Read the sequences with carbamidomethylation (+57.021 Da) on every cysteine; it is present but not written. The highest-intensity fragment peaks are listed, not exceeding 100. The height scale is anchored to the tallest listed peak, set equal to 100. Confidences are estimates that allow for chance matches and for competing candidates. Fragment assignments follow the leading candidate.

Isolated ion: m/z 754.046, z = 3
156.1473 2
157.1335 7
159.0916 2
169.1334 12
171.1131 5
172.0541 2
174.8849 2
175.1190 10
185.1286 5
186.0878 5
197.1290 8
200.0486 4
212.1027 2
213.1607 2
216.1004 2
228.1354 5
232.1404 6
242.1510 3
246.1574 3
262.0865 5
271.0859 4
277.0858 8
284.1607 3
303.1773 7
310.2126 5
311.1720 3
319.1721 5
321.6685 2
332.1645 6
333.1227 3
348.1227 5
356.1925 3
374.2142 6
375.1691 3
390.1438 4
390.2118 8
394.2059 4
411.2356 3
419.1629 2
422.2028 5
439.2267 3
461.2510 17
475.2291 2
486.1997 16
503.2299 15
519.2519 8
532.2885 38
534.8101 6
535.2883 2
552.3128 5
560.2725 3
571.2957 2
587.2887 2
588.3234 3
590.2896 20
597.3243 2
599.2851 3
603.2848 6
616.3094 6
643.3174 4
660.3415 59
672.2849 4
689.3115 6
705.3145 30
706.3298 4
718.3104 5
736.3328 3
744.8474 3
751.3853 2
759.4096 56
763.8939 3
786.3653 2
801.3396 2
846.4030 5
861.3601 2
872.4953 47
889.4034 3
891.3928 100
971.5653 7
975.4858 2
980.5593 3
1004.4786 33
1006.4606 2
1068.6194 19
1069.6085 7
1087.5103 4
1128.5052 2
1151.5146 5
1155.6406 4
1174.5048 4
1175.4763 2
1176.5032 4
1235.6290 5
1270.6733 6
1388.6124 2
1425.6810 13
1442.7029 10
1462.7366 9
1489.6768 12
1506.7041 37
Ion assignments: nothing assigned
Plausible peptides: unidentified
Observed mass: 2259.116 Da

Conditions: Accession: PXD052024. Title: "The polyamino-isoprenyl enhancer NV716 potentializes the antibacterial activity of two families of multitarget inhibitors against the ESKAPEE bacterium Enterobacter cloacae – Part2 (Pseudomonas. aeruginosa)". Taxon: Pseudomonas aeruginosa BWHPSA046. Sample conditions: strain: PAO1; material: total cell lysate; extract: streptavidin enrichment of desthiobiotin-clicked proteins. The peptides result from digestion with trypsin. Tandem mass spectra were obtained on Q Exactive Plus. These are deconvoluted peaks, so an ion of higher charge, the precursor included, can appear at its 1+ m/z.